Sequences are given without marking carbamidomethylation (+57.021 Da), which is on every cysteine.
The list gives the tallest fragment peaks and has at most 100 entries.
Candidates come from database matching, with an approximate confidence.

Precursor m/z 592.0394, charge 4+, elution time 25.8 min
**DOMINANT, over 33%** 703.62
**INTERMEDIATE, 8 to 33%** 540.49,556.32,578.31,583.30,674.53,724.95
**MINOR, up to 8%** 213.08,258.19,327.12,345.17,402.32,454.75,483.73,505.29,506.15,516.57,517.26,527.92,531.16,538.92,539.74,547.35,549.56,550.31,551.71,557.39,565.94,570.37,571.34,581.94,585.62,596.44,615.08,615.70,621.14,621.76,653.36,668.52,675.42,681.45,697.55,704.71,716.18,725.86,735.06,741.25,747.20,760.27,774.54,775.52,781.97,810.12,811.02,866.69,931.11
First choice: SGLSCELAVSGLHGGHSGQEINR
Assignment confidence: 0.99
Alternatives: none close
Modified residues: only the fixed ones; Elemental formula: C96H157N33O35S; Calculated mass: 2364.1241 Da; Explained intensity: 60%; Cleavages seen: 9 of 22; Measured neutral mass: 2364.128 Da; Order taken from the database: S1-L3, G11-H13, G14-R23
Assignments: b3 at 258.19; y13+++ at 454.75; y14+++ at 483.73; y10++ at 527.92; y16+++ at 540.49; y17+++ at 578.31; y18+++ at 621.14; y19+++ at 674.53; y13++ at 681.45; y20+++ at 703.62; y14++ at 724.95; y15++ at 774.54; y16++ at 810.12; y17++ at 866.69; y18++ at 931.11

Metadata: Organism of origin: Eubacterium limosum. Experimental condition: strain: ATCC 8486; genome: CP019962.1; material: cells; treatment: gamma-butyrobetaine as growth substrate; dose: 50 mM; medium: defined anaerobic low salt medium. Digest: trypsin. What were the spectra measured on? Orbitrap Fusion. Low-resolution MS/MS; allow 0.5 m/z on fragment masses.